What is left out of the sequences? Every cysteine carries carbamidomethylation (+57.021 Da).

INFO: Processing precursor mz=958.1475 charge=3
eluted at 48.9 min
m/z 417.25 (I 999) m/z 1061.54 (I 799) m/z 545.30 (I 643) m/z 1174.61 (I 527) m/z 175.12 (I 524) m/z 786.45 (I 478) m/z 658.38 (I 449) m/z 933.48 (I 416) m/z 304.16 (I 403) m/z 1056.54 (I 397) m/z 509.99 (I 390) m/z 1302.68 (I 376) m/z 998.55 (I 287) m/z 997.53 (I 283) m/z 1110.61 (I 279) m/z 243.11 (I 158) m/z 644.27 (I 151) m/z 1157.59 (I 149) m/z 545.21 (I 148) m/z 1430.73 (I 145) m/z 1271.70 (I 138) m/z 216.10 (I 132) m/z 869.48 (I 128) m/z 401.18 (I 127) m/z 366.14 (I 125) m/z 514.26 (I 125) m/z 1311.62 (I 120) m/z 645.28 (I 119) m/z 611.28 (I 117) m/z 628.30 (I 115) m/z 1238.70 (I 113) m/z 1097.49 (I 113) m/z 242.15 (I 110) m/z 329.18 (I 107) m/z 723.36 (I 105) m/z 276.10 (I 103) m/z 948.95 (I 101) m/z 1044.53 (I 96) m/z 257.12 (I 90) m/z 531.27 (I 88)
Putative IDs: {"SAGGQLNSSGPSASQLQQLQM[Oxidation]QLQLER": "99%"}
Modified residues: oxidation on M21
Error: +2.2 ppm
Marked peaks:
* 175.12 = y1
* 216.10 = b3
* 242.15 = internal-QL
* 243.11 = internal-GGQ
* 257.12 = internal-QQ
* 276.10 = internal-QM[Oxidation]
* 304.16 = y2
* 329.18 = internal-SQL
* 401.18 = b5
* 417.25 = y3
* 514.26 = b6
* 531.27 = y8(2+)
* 545.30 = y4
* 611.28 = b7-NH3
* 628.30 = b7
* 658.38 = y5
* 786.45 = y6
* 933.48 = y7
* 1061.54 = y8
* 1097.49 = b13-NH3
* 1157.59 = y9-NH3
* 1174.61 = y9
* 1302.68 = y10
* 1430.73 = y11

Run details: Taxonomy: Homo sapiens. The proteins underwent trypsin digestion. The fragments were produced by HCD.